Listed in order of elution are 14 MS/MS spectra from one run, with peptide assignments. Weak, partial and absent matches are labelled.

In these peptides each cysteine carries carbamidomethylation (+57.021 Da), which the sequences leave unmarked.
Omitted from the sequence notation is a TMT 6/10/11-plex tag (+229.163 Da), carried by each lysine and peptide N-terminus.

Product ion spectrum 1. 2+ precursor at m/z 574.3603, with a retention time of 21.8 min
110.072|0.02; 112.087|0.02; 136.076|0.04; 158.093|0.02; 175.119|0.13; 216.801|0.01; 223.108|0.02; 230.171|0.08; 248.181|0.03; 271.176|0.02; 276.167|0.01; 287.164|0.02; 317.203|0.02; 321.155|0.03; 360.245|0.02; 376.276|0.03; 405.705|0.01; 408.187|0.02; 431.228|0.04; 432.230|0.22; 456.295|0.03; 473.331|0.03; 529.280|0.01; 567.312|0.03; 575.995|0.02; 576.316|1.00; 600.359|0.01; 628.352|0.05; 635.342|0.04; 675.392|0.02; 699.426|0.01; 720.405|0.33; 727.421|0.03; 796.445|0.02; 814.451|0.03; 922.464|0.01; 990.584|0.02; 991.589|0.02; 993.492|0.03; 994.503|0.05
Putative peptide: ASSSLPK
Conf.: very likely, 90%
Calculated mass: 1146.7014 Da
Neutral mass: 1146.706 Da
Fragment annotation: 376.276 (y1); 473.331 (y2); 675.392 (b5); 456.295 (y2-NH3); 360.245 (a2); 230.171 (tag ion)

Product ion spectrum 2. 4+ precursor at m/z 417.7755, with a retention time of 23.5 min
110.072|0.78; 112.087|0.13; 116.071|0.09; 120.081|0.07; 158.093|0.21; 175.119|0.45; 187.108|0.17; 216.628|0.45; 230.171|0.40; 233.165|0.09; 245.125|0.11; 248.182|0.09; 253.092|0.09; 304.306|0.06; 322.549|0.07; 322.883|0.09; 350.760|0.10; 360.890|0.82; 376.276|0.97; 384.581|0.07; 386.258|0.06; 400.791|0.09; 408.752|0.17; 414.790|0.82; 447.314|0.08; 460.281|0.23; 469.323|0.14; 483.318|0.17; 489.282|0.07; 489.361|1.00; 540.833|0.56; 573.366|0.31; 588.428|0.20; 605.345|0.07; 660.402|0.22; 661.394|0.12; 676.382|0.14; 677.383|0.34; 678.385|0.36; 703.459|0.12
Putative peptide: KLQHDVLK
Conf.: near certain, 99%
Calculated mass: 1667.0703 Da
Neutral mass: 1667.073 Da
Fragment annotation: 376.276 (y1); 489.361 (y2); 588.428 (y3); 703.459 (y4); 350.760 (b2 2+); 414.790 (b3 2+); 483.318 (b4 2+); 322.549 (b4 3+); 540.833 (b5 2+); 360.890 (b5 3+); 253.092 (HD internal); 110.072 (immonium H); 230.171 (tag ion)

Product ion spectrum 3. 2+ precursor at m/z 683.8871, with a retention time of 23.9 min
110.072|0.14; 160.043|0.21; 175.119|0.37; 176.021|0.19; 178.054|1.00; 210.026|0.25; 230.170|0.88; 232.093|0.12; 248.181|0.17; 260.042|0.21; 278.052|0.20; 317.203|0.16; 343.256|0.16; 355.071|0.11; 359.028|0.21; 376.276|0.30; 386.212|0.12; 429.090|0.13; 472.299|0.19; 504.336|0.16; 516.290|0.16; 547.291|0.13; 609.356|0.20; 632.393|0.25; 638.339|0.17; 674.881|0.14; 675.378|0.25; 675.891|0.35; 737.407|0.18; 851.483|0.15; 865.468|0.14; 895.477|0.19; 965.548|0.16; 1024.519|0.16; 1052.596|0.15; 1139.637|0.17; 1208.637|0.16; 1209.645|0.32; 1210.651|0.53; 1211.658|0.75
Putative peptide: LEHLENQVR
Conf.: near certain, 99%
Calculated mass: 1365.7568 Da
Protein: Bri3 binding protein (Bri3bp, Q5U3Z5)
Species: Rattus norvegicus
Neutral mass: 1365.760 Da
Fragment annotation: 175.119 (y1); 516.290 (y4); 895.477 (y7); 1024.519 (y8); 343.256 (b1); 472.299 (b2); 609.356 (b3); 851.483 (b5); 547.291 (b7 2+); 674.881 (parent-H2O 2+); 675.378 (parent-NH3 2+); 110.072 (immonium H); 230.170 (tag ion)

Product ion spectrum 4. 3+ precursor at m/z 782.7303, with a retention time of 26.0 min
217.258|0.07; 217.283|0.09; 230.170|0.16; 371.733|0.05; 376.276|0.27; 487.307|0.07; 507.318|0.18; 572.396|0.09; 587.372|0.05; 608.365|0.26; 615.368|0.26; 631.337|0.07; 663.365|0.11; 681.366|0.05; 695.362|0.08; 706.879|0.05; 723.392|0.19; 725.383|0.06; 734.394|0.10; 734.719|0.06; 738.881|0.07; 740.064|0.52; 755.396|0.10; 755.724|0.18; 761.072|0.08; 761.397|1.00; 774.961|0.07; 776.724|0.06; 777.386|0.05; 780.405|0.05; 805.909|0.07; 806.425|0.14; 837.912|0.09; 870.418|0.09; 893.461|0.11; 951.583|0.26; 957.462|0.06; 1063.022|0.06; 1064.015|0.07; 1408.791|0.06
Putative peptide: GRPMVISSGM(+15.99)QSM(+15.99)DTMK
Conf.: toss-up, 45%
Lower-ranked matches: GRPM(+15.99)VISSGMQSM(+15.99)DTMK (toss-up, 45%)
The site of the modification is ambiguous.
Neutral mass: 2345.169 Da
Fragment annotation, assuming the first: 376.276 (y1); 507.318 (y2); 608.365 (y3); 723.392 (y4); 870.418 (y5); 957.462 (y6); 631.337 (b10 2+); 695.362 (b11 2+); 738.881 (b12 2+); 806.425 (y5-CH4SO); 893.461 (y6-CH4SO); 761.397 (parent-CH4SO 3+); 776.724 (parent-H2O 3+); 230.170 (tag ion)

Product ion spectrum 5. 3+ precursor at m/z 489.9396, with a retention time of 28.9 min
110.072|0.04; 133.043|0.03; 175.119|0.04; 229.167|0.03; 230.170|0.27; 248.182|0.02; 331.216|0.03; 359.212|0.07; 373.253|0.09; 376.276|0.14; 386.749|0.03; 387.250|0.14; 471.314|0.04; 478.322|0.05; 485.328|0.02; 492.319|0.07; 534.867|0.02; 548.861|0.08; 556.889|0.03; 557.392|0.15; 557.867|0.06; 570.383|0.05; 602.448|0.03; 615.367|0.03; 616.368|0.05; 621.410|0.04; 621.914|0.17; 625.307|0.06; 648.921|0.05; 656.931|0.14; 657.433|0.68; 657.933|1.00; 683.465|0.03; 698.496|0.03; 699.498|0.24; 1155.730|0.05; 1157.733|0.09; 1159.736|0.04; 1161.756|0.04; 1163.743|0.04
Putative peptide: LQVLCPEHSR
Conf.: very likely, 90%
Calculated mass: 1466.7867 Da
Protein: CXXC-type zinc finger protein 1 (Cxxc1, F7EKZ5)
Species: Rattus norvegicus
Neutral mass: 1466.797 Da
Fragment annotation: 175.119 (y1); 625.307 (y5); 471.314 (b2); 570.383 (b3); 683.465 (b4); 110.072 (immonium H); 133.043 (immonium C(cam)); 230.170 (tag ion)

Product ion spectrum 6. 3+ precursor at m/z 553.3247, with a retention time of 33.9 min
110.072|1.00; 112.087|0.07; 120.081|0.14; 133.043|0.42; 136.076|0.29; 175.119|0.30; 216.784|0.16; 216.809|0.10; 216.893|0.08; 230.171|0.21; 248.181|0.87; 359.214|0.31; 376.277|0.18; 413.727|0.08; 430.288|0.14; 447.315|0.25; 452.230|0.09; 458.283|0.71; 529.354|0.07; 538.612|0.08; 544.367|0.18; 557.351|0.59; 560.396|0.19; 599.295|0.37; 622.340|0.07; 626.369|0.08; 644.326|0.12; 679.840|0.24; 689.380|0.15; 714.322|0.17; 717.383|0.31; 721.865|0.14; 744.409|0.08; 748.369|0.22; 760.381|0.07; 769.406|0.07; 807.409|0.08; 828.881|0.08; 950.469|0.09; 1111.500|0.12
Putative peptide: DLQASLQEPAK
Conf.: near certain, 99%
Calculated mass: 1656.9452 Da
Protein: Islet cell autoantigen 1 (Ica1, Q63054)
Species: Rattus norvegicus
Neutral mass: 1656.952 Da
Fragment annotation: 376.277 (y1); 447.315 (y2); 544.367 (y3); 458.283 (b2); 744.409 (b5); 430.288 (a2); 230.171 (tag ion)

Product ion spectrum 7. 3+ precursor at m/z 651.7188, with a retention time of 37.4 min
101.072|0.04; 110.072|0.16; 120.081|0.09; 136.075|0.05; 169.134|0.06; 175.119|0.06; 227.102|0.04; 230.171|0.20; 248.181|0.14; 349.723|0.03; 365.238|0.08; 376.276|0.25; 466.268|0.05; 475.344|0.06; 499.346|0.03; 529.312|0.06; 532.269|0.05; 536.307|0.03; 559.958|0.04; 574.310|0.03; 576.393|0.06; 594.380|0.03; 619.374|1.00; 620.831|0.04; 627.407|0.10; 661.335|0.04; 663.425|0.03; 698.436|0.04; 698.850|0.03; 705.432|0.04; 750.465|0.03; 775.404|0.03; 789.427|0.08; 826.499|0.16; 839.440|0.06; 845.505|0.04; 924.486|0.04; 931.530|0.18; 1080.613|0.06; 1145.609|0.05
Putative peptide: VGLQAQPVPEETVK
Conf.: near certain, 99%
Calculated mass: 1952.1348 Da
Neutral mass: 1952.135 Da
Fragment annotation: 376.276 (y1); 475.344 (y2); 576.393 (y3); 705.432 (y4); 931.530 (y6); 466.268 (y6 2+); 499.346 (b3); 627.407 (b4); 698.436 (b5); 826.499 (b6); 101.072 (immonium Q); 230.171 (tag ion)

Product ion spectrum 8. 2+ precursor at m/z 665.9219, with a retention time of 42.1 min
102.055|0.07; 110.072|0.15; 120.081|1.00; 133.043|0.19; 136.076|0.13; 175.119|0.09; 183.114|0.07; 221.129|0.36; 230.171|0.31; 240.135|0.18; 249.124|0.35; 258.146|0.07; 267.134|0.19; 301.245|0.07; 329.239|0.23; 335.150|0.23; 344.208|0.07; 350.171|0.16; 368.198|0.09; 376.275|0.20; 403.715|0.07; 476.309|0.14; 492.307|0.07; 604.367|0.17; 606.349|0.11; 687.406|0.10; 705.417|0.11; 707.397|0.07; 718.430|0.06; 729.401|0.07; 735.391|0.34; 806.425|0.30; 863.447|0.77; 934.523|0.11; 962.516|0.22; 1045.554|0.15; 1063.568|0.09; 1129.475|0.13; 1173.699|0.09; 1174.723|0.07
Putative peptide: VERDILK
Conf.: long shot, 30%
Lower-ranked matches: LEQELLK (long shot, 15%); LQEEIIK (long shot, 15%); VVEDGILK (long shot, 10%)
The evidence is split between these peptides.
Neutral mass: 1329.829 Da
Fragment annotation, assuming the first: 376.275 (y1); 329.239 (b1); 729.401 (b4); 301.245 (a1); 102.055 (immonium E); 230.171 (tag ion)

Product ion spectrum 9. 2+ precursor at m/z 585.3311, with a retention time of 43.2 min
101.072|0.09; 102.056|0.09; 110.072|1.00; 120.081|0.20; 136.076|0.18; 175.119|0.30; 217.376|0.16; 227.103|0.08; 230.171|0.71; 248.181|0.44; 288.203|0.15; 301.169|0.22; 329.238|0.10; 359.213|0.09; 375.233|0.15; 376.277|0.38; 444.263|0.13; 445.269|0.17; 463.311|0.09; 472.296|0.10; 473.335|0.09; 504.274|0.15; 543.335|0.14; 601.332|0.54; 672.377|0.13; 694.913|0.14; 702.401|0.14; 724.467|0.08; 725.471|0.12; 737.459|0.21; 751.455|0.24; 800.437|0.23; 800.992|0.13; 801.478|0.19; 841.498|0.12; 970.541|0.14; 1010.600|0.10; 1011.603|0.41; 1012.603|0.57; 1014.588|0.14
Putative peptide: EFGFLATR
Conf.: very likely, 90%
Calculated mass: 1168.6443 Da
Protein: Kinase D-interacting substrate of 220 kDa (Kidins220, Q9EQG6)
Species: Rattus norvegicus
Neutral mass: 1168.648 Da
Fragment annotation: 175.119 (y1); 359.213 (b1); 102.056 (immonium E); 120.081 (immonium F); 230.171 (tag ion)

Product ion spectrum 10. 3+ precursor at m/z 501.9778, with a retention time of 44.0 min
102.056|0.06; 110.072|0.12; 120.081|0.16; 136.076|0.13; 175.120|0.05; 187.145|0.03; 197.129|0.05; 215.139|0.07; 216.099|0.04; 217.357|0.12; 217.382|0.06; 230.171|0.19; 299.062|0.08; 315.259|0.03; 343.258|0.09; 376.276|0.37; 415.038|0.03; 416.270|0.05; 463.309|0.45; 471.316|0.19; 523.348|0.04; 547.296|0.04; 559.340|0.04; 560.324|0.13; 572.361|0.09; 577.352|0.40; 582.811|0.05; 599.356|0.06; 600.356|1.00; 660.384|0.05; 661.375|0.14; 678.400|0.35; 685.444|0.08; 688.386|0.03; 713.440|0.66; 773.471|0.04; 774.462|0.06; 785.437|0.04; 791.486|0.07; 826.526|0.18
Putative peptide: LQEILTNSK
Conf.: near certain, 99%
Calculated mass: 1502.9074 Da
Protein: GRIP1-associated protein 1 (Gripap1, Q9JHZ4)
Species: Rattus norvegicus
Neutral mass: 1502.912 Da
Fragment annotation: 376.276 (y1); 463.309 (y2); 577.352 (y3); 678.400 (y4); 791.486 (y5); 343.258 (b1); 471.316 (b2); 600.356 (b3); 713.440 (b4); 826.526 (b5); 559.340 (y3-H2O); 560.324 (y3-NH3); 660.384 (y4-H2O); 661.375 (y4-NH3); 773.471 (y5-H2O); 774.462 (y5-NH3); 315.259 (a1); 572.361 (a3); 685.444 (a4); 187.145 (LT-CO internal); 197.129 (LT-H2O internal); 215.139 (LT internal); 216.099 (TN internal); 102.056 (immonium E); 230.171 (tag ion)

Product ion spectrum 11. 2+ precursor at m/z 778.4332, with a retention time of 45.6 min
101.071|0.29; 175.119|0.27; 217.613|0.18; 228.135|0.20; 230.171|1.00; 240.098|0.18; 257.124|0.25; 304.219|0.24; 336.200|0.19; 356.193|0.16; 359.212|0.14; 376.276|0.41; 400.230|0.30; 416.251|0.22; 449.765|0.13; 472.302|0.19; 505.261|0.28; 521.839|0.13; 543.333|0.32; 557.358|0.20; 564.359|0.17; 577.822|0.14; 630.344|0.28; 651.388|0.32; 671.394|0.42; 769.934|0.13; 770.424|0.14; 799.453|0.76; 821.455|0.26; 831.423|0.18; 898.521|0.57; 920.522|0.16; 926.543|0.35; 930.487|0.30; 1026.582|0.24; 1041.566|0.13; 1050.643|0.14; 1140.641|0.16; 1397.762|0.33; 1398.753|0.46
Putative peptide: ESMAQFLSGK
Conf.: toss-up, 60%
Neutral mass: 1554.852 Da
Fragment annotation: 376.276 (y1); 359.212 (b1); 101.071 (immonium Q); 230.171 (tag ion)

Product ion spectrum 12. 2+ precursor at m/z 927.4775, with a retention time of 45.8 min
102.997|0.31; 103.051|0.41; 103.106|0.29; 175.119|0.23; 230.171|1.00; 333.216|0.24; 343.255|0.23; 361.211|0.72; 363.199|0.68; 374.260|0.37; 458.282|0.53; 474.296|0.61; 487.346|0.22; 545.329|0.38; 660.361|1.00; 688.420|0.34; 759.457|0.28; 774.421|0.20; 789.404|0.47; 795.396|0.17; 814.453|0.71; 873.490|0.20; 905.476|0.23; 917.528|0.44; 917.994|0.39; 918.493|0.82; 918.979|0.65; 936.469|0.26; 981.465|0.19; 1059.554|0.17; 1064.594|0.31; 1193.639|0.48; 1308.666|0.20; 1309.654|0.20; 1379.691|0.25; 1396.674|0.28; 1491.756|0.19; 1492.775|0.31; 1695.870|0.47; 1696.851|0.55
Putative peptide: LDSTQVGEFLGDSTR
Conf.: near certain, 99%
Calculated mass: 1852.9370 Da
Protein: Brefeldin A-inhibited guanine nucleotide-exchange protein 2 (Arfgef2, Q7TSU1)
Species: Rattus norvegicus
Neutral mass: 1852.940 Da
Fragment annotation: 175.119 (y1); 363.199 (y3); 795.396 (y7); 981.465 (y9); 1396.674 (y13); 343.255 (b1); 458.282 (b2); 774.421 (b5); 873.490 (b6); 1059.554 (b8); 1491.756 (b12); 230.171 (tag ion)

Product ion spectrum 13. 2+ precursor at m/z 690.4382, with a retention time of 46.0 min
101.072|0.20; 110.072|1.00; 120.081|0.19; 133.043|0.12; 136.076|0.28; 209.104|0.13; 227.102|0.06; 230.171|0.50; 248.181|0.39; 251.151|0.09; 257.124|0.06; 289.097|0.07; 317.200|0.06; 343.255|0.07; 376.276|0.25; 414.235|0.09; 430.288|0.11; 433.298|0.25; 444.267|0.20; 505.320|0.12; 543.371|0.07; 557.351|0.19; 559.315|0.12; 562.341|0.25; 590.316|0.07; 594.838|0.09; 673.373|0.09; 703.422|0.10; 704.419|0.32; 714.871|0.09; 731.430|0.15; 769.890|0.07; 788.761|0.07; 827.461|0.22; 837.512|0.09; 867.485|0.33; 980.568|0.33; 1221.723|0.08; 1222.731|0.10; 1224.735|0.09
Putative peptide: SLITFVNK
Conf.: very likely, 90%
Calculated mass: 1378.8590 Da
Protein: Parvin, beta (Parvb, A0A8I5Y6N4)
Species: Rattus norvegicus
Neutral mass: 1378.862 Da
Fragment annotation: 376.276 (y1); 837.512 (y5); 317.200 (b1); 430.288 (b2); 543.371 (b3); 120.081 (immonium F); 230.171 (tag ion)

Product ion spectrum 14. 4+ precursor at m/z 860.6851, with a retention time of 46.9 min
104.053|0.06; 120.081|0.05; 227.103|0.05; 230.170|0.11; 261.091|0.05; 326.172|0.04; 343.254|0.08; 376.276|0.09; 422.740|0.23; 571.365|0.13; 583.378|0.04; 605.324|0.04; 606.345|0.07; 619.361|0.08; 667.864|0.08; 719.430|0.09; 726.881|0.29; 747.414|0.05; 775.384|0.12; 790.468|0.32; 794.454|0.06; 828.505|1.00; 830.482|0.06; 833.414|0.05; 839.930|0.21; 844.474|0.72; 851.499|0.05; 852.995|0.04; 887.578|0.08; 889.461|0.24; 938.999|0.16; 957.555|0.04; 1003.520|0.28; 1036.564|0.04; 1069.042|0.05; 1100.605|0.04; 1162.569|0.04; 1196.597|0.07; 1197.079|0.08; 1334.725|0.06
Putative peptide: DTNKYEGWPEVVEMEGCIPQKQD
Conf.: near certain, 99%
Calculated mass: 3438.7044 Da
Protein: Protein FAM3C (Fam3c, Q810F4)
Species: Rattus norvegicus
Neutral mass: 3438.711 Da
Fragment annotation: 619.361 (y3); 747.414 (y4); 844.474 (y5); 422.740 (y5 2+); 957.555 (y6); 605.324 (b6 2+); 726.881 (b8 2+); 839.930 (b10 2+); 889.461 (b11 2+); 938.999 (b12 2+); 1003.520 (b13 2+); 1069.042 (b14 2+); 227.103 (PE internal); 261.091 (EM internal); 326.172 (PEV internal); 583.378 (PQK internal); 104.053 (immonium M); 230.170 (tag ion)

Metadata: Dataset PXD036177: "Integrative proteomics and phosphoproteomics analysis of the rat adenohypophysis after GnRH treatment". Sampled organism(s): Rattus norvegicus. Experimental condition: material: adenohypophysis; multiplexed conditions: negative control and GnRH (gonadorelin) treated. Proteins were cut into peptides with trypsin. MS instrument: Q Exactive HF | fragmentation: HCD.